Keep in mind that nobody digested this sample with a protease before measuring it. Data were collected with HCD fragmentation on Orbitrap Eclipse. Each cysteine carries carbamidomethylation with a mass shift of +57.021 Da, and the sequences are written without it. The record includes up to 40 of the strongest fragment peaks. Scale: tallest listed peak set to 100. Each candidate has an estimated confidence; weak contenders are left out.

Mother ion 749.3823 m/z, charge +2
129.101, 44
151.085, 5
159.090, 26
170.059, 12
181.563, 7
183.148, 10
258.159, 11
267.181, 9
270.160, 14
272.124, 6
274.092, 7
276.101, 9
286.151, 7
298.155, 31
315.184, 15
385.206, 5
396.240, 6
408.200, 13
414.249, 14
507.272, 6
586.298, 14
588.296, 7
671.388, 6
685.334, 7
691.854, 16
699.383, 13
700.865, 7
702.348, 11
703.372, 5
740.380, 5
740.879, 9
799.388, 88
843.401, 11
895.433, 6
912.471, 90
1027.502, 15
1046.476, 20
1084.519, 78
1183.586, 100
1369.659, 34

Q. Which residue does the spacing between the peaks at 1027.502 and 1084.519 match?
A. A residue mass of 57.021, that of glycine (G), matches the observed gap of 57.017.

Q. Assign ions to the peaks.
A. 159.090 [immonium W] | 272.124 [internal VGD] | 276.101 [y2] | 298.155 [b2-NH3] | 315.184 [b2] | 385.206 [internal VGDL] | 396.240 [b3-H2O] | 414.249 [b3] | 586.298 [b5] | 588.296 [y5] | 671.388 [a6] | 685.334 [y12^2] | 691.854 [b12^2] | 699.383 [b6] | 740.380 [p-H2O^2] | 740.879 [p-NH3^2] | 799.388 [y7] | 912.471 [y8] | 1027.502 [y9] | 1084.519 [y10] | 1183.586 [y11] | 1369.659 [y12]

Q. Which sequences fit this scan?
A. KWVGDLPNGRVCP
Chance of being right: 0.99